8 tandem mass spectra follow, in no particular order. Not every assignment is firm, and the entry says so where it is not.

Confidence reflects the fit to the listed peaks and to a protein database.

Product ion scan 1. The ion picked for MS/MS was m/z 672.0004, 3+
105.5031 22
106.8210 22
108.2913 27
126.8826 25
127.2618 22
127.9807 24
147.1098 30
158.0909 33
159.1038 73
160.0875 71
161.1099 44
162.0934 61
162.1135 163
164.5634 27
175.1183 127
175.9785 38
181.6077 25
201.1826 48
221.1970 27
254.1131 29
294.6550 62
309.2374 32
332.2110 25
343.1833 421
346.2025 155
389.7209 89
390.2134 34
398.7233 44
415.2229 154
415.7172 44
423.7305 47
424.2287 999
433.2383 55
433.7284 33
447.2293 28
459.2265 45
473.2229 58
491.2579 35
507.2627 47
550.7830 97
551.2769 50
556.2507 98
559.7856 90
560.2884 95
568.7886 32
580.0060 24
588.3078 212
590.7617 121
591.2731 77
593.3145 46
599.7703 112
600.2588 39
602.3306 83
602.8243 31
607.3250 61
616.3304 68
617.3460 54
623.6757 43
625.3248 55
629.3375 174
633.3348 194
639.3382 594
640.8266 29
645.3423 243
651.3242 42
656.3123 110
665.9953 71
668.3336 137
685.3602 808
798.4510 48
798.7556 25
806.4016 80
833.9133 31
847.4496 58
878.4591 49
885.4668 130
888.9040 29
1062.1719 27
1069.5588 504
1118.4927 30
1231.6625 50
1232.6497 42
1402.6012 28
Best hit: (itraq8)-TERSS(ph)PSSIPPTAGSR, firm
Error: -2.0 ppm
Annotated peaks:
* 158.09 = y1-NH3+
* 160.09 = y3++
* 175.12 = y1+
* 294.66 = y6++
* 343.18 = y7++
* 346.20 = b3++
* 389.72 = b4++
* 390.21 = y4+
* 424.23 = b5-H3PO4++
* 473.22 = b5++
* 491.26 = y5+
* 556.25 = b7-H2O++
* 559.79 = b8-H3PO4++
* 560.29 = b8-H3PO4++ M+1
* 588.31 = y6+
* 599.77 = b8-H2O++
* 600.26 = b8-NH3++
* 616.33 = b9-H3PO4++
* 639.34 = prec-H3PO4+++
* 656.31 = b9-H2O++
* 666.00 = prec-H2O+++
* 668.33 = y7-NH3+
* 685.36 = y7+
* 798.45 = y8+
* 847.45 = b5-H3PO4+
* 885.47 = y9+
* 1069.56 = y11+
* 1231.66 = b9-H3PO4+
* 1232.65 = b9-H3PO4+ M+1

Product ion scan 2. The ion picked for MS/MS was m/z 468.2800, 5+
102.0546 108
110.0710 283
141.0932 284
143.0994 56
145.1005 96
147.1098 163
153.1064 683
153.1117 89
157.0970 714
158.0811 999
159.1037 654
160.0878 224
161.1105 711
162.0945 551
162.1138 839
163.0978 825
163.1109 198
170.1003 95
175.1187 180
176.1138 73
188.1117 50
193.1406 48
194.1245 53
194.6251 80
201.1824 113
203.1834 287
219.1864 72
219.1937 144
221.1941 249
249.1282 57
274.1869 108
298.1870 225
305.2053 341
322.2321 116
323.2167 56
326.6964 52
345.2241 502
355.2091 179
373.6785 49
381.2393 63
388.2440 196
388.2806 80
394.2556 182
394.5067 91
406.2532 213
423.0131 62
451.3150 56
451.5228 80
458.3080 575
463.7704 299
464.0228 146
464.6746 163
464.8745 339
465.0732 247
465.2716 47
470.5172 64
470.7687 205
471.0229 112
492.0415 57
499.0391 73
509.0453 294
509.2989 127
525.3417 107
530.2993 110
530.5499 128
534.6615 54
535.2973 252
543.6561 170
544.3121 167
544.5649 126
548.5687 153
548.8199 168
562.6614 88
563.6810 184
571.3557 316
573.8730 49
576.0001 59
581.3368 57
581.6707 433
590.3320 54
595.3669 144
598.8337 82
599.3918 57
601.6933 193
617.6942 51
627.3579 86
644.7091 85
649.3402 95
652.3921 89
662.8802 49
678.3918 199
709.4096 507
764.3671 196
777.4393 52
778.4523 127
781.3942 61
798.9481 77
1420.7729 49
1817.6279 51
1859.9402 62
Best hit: (itraq8)-TENDK(itraq8)K(itraq8)GGHLAVR, firm
Error: -2.4 ppm
Annotated peaks:
* 102.05 = imm(E)
* 110.07 = imm(H)
* 175.12 = y1+
* 274.19 = y2+
* 298.19 = y5++
* 305.21 = cleaved tag
* 326.70 = y6++
* 345.22 = y3+
* 355.21 = y7++
* 381.24 = y8+++
* 406.25 = b1+
* 458.31 = y4+
* 464.67 = prec-H2O^5
* 464.87 = prec-NH3^5
* 465.07 = prec-NH3^5 M+1
* 465.27 = prec-NH3^5 M+2
* 525.34 = y9+++
* 535.30 = b2+
* 543.66 = b6+++
* 562.66 = b7+++
* 563.68 = y10+++
* 571.36 = y8++
* 581.67 = b8+++
* 590.33 = b5-NH3++
* 595.37 = y5+
* 598.83 = b5++
* 601.69 = y11+++
* 627.36 = b9+++
* 644.71 = y12+++
* 649.34 = b3+
* 652.39 = y6+
* 709.41 = y7+
* 764.37 = b4+

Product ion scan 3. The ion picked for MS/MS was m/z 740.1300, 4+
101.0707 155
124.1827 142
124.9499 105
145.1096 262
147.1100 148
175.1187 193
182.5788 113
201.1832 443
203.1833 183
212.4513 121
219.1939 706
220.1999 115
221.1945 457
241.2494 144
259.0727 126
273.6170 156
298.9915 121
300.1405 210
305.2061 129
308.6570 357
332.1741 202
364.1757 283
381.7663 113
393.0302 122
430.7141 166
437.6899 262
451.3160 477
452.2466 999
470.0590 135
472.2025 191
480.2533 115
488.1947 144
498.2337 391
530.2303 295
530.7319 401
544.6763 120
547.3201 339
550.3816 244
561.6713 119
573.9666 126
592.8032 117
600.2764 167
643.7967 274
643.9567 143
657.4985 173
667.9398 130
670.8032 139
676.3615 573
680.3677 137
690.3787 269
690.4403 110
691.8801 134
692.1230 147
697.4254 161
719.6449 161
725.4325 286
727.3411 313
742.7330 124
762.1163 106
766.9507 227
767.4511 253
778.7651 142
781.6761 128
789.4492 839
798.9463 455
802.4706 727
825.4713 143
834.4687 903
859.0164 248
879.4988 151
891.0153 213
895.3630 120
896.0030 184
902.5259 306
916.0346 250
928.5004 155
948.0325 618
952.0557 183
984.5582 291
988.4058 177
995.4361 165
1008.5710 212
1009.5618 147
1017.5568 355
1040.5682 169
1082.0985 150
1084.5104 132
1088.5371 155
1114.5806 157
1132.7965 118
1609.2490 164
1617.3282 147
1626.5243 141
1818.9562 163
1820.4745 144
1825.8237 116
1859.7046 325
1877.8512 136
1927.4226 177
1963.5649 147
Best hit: none found

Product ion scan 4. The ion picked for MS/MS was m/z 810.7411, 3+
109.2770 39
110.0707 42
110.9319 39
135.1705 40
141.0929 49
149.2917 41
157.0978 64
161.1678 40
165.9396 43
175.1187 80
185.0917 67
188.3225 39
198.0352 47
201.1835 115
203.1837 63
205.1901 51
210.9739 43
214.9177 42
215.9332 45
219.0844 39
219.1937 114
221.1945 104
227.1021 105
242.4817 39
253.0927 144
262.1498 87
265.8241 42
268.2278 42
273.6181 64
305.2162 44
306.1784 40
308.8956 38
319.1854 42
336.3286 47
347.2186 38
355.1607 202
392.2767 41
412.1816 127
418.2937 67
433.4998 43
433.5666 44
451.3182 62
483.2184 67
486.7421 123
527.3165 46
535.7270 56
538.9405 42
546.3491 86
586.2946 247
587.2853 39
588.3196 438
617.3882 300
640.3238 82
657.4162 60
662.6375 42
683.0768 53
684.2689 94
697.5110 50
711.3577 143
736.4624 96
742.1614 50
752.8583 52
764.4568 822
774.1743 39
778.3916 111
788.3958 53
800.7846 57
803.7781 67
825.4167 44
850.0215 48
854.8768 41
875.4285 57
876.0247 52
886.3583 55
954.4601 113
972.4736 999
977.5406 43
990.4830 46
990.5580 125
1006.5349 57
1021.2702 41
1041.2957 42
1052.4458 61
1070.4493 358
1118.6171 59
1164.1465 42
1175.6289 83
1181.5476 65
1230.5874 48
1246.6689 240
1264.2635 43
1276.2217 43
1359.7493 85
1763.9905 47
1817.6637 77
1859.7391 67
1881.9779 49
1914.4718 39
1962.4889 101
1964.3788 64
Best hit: no peptide assigned

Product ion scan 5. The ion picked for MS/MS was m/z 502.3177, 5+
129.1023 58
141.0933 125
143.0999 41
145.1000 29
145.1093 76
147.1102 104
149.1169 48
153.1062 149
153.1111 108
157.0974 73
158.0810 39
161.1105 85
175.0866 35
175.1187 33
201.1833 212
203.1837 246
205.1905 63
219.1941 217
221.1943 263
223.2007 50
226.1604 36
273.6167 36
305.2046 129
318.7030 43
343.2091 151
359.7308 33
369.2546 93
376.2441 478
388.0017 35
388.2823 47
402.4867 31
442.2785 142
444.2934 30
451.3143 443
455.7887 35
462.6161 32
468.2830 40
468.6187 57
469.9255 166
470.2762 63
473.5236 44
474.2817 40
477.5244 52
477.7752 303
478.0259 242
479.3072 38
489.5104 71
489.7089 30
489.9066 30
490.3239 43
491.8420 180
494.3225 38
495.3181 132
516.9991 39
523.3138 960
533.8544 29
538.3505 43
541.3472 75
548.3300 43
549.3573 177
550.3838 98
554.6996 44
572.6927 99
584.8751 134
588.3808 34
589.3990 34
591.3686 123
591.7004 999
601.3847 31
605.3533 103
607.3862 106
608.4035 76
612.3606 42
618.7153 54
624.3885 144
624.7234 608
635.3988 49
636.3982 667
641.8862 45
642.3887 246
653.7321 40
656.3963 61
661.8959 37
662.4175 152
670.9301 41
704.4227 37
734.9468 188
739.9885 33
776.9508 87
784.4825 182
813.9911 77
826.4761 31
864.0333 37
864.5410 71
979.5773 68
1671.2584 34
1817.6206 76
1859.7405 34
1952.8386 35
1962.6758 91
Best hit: (itraq8)-AFLVGK(itraq8)DADK(itraq8)VK(itraq8), firm
Error: -1.5 ppm
Annotated peaks:
* 129.10 = internal VG-CO
* 157.10 = internal VG
* 226.16 = y1++
* 376.24 = b1+
* 451.31 = y1+
* 490.32 = internal GK(itraq8)
* 491.84 = y3++
* 495.32 = a2+
* 523.31 = b2+
* 548.33 = internal K(itraq8)D
* 549.36 = y4++
* 550.38 = y2+
* 572.69 = y7+++
* 584.88 = y5++
* 589.40 = internal VGK(itraq8)
* 591.70 = y8+++
* 605.35 = internal GK(itraq8)D
* 608.40 = a3+
* 624.72 = y9+++
* 636.40 = b3+
* 642.39 = y6++
* 661.90 = b7-NH3++
* 662.42 = y10+++
* 704.42 = internal VGK(itraq8)D

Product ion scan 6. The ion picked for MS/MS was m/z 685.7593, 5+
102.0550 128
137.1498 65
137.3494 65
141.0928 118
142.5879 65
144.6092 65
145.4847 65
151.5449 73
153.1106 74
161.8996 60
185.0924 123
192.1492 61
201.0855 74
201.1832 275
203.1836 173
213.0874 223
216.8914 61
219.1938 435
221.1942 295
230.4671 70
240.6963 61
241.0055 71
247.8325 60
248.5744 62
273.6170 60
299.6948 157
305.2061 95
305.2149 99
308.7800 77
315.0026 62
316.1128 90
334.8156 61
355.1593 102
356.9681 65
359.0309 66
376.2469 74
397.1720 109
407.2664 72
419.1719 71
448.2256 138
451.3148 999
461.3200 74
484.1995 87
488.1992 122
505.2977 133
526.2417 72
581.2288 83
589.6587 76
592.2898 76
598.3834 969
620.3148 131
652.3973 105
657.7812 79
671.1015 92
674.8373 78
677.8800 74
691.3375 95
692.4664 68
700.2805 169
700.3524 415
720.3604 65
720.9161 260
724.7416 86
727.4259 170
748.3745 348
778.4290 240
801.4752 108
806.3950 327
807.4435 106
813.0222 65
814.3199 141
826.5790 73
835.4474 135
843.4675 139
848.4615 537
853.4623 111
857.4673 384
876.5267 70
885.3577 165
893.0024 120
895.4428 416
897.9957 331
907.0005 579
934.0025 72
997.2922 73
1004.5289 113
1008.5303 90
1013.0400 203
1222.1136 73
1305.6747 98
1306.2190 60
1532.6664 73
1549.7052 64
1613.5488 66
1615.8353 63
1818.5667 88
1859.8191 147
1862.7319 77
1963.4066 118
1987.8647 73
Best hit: (itraq8)-AEDQFLK(itraq8)DGTVPDPSSTDNAEFK(itraq8) picked at isotope +1, firm
Annotated peaks:
* 102.06 = imm(E)
* 185.09 = internal PS
* 201.09 = internal AE
* 213.09 = internal PD
* 299.69 = y2++
* 305.21 = cleaved tag
* 376.25 = b1+
* 397.17 = internal PDPS
* 451.31 = y1+
* 484.20 = internal PDPSS
* 488.20 = internal PSSTD
* 505.30 = b2+
* 598.38 = y2+
* 620.31 = b3+
* 691.34 = y10-H2O++
* 700.35 = y10++
* 720.92 = b7++
* 727.43 = y3+
* 748.37 = b4+
* 778.43 = b8++
* 806.40 = y12++
* 848.46 = b10-H2O++
* 857.47 = b10++
* 895.44 = b5+
* 898.00 = b11-H2O++
* 907.00 = b11++
* 1004.53 = b13-NH3++
* 1008.53 = b6+
* 1013.04 = b13++

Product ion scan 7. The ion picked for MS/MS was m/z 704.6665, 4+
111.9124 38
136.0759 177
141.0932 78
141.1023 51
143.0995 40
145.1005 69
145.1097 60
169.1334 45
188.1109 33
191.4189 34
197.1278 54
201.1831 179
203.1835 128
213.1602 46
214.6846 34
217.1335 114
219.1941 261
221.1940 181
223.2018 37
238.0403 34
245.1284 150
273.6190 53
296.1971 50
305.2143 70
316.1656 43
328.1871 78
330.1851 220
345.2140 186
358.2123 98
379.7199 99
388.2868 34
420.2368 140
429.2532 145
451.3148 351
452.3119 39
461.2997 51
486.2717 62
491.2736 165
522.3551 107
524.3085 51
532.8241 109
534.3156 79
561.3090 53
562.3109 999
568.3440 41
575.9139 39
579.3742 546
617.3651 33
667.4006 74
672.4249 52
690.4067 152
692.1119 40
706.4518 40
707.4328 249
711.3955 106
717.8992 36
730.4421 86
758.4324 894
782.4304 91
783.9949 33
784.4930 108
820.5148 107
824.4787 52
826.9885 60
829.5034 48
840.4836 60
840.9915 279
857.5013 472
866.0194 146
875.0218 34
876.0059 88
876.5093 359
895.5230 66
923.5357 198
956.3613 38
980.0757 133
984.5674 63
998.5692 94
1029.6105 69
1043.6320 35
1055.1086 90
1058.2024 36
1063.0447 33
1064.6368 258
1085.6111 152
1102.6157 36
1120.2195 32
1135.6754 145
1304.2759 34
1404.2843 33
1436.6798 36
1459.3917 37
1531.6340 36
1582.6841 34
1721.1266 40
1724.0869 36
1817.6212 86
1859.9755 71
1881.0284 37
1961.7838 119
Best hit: (itraq8)-DAAPVVIDYK(itraq8)APFLQGAK(itraq8), firm
Error: -1.5 ppm
Annotated peaks:
* 136.08 = imm(Y)
* 169.13 = internal PV-CO
* 197.13 = internal PV
* 213.16 = internal VI
* 217.13 = internal PF-CO
* 245.13 = internal PF
* 296.20 = internal PVV
* 305.21 = cleaved tag
* 316.17 = internal APF
* 328.19 = internal VID
* 358.21 = internal PFL
* 420.24 = b1+
* 429.25 = internal APFL
* 451.31 = y1+
* 452.31 = y1+ M+1
* 486.27 = internal PFLQ
* 491.27 = b2+
* 522.36 = y2+
* 524.31 = y7-NH3++
* 532.82 = y7++
* 534.32 = a3+
* 562.31 = b3+
* 568.34 = y8++
* 579.37 = y3+
* 667.40 = internal YK(itraq8)A
* 690.41 = y4-NH3+
* 707.43 = y4+
* 711.40 = internal DYK(itraq8)
* 730.44 = a5+
* 758.43 = b5+
* 782.43 = internal DYK(itraq8)A
* 784.49 = y9++
* 820.51 = y5+
* 824.48 = internal IDYK(itraq8)
* 829.50 = a6+
* 840.99 = b10++
* 857.50 = b6+
* 866.02 = y10++
* 876.51 = b11++
* 923.54 = y11++
* 980.08 = y12++
* 998.57 = b13++
* 1029.61 = y13++
* 1055.11 = b14++
* 1064.64 = y7+
* 1085.61 = b8+
* 1135.68 = y8+

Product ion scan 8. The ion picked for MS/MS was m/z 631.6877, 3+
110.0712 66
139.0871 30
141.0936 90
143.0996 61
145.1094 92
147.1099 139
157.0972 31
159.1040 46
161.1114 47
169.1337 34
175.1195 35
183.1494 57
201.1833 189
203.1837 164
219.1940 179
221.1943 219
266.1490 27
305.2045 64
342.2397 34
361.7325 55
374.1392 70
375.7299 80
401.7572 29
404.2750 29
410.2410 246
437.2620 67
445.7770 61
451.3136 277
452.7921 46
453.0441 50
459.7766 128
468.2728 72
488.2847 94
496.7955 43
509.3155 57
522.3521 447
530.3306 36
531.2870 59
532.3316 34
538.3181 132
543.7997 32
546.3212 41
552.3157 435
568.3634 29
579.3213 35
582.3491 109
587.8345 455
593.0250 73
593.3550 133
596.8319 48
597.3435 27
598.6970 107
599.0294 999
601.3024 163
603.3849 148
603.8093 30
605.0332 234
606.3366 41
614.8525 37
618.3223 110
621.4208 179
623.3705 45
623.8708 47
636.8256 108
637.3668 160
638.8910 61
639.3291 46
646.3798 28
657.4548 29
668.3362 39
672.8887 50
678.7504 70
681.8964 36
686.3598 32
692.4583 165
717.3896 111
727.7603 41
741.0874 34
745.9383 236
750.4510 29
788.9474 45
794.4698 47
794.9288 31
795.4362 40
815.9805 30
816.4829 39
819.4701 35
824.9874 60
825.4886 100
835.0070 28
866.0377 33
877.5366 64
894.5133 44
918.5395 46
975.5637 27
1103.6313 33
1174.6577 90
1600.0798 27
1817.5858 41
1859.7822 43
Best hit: (itraq8)-ARAFS(ph)VGQAVAK(itraq8), firm
Error: -4.3 ppm
Annotated peaks:
* 157.10 = internal VG
* 375.73 = b4++
* 410.24 = b5-H3PO4++
* 451.31 = y1+
* 459.78 = b6-H3PO4++
* 488.28 = b7-H3PO4++
* 522.35 = y2+
* 552.32 = b8-H3PO4++
* 587.83 = b9-H3PO4++
* 599.03 = prec-H3PO4+++
* 601.30 = b8++
* 603.38 = b3+
* 621.42 = y3+
* 636.83 = b9++
* 637.37 = b10-H3PO4++
* 672.89 = b11-H3PO4++
* 686.36 = b10++
* 692.46 = y4+
* 750.45 = b4+
* 819.47 = b5-H3PO4+
* 877.54 = y6+
* 918.54 = b6-H3PO4+
* 975.56 = b7-H3PO4+
* 1174.66 = b9-H3PO4+

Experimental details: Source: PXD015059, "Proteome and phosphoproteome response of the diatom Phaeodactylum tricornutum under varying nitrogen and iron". Biological source: Phaeodactylum tricornutum. Spectra were acquired on LTQ Orbitrap Velos.